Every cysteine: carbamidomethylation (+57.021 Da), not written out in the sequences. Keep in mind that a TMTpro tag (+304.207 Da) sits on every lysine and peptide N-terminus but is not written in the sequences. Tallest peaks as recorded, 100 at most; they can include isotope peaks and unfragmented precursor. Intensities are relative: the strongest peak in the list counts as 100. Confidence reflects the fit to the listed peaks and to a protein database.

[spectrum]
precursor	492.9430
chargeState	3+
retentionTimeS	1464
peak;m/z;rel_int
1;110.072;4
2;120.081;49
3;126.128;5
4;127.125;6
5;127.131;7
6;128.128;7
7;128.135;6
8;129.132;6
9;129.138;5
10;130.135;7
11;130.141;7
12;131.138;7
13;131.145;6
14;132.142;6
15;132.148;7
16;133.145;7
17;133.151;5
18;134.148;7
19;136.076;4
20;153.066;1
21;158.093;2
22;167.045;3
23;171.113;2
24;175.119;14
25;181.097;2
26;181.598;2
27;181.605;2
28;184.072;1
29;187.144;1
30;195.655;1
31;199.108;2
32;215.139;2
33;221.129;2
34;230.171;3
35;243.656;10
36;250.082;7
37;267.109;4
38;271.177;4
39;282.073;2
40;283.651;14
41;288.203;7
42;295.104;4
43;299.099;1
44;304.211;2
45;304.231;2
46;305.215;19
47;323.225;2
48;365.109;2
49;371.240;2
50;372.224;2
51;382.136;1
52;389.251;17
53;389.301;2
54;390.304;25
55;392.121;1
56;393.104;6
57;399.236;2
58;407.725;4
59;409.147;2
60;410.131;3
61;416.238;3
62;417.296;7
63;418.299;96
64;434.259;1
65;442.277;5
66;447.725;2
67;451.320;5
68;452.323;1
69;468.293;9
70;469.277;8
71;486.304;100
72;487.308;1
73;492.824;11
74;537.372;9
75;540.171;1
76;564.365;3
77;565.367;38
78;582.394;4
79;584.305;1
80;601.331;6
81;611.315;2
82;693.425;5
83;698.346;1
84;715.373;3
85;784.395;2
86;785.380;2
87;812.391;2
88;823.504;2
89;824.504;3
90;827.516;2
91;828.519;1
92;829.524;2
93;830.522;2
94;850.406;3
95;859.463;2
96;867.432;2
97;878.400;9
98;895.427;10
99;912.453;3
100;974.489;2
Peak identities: Imm-F at 120.081, reporter ion at 126.128, reporter ion at 127.125, reporter ion at 127.131, reporter ion at 128.128, reporter ion at 128.135, reporter ion at 129.132, reporter ion at 129.138, reporter ion at 130.135, reporter ion at 130.141, reporter ion at 131.138, reporter ion at 131.145, reporter ion at 132.142, reporter ion at 132.148, reporter ion at 133.145, reporter ion at 133.151, reporter ion at 134.148, y1-NH3 at 158.093, int PT-CO at 171.113, y1 at 175.119, int PT-H2O at 181.097, int S[Dehydrated]N at 184.072, int TL-CO at 187.144, int PT at 199.108, int TL at 215.139, y4^2+ at 243.656, y2-NH3 at 271.177, y2 at 288.203, int S[Dehydrated]ND at 299.099, tag ion at 305.215, y3-H2O at 371.240, y3-NH3 at 372.224, y3 at 389.251, a1 at 390.304, b1 at 418.299, y8-H2O^2+ at 447.725, y4-H2O at 468.293, y4-NH3 at 469.277, y4 at 486.304, y4 isotope at 487.308, a2 at 537.372, b2 at 565.367, y5-NH3 at 584.305, y5 at 601.331, b3 at 693.425, y6-NH3 at 698.346, y6 at 715.373, y7 at 784.395, b5-NH3 at 859.463, y8-NH3 at 895.427, y8 at 912.453, b6-NH3 at 974.489
Proposed peptides:
1. LFQS[Dehydrated]NDPTLR | 0.90
Mods: dehydration on S4 | Formula: C60[13C]7H106N16[15N]2O19 | Error: +1.0 ppm | Protein's organism: Mus musculus | Measured neutral mass: 1475.807 Da | Residues whose order the peaks leave open: none

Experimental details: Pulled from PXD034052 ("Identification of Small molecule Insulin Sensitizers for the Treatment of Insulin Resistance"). The sample analysed here came from Mus musculus. Recorded for this sample: multiplex: pooled TMTpro-16plex channels of mixed experimental conditions. Proteins were digested with trypsin. These are HCD spectra acquired on Orbitrap Eclipse.